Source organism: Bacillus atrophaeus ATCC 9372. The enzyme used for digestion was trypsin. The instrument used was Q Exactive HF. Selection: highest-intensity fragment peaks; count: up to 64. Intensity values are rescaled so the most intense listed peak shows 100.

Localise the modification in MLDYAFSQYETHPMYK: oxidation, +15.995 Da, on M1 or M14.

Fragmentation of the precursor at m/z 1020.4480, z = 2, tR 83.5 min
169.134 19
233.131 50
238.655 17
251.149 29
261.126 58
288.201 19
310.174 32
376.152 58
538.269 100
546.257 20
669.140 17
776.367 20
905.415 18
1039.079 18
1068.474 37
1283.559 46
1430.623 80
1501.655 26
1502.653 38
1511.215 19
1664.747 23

There is a fit between b_2 at 261.126, y_4 at 538.269 and y_11 at 1430.623 and M1, and none between b_2 at 261.126, y_4 at 538.269 and y_11 at 1430.623 and M14. M1 bears the modification, and the peptide is M(ox)LDYAFSQYETHPMYK.

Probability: 99%
Fragment matches: 310.174 y_2, 538.269 y_4, 776.367 y_6, 905.415 y_7, 1068.474 y_8, 1283.559 y_10, 1430.623 y_11, 1501.655 y_12, 1664.747 y_13, 261.126 b_2, 376.152 b_3, 1502.653 b_12, 233.131 a_2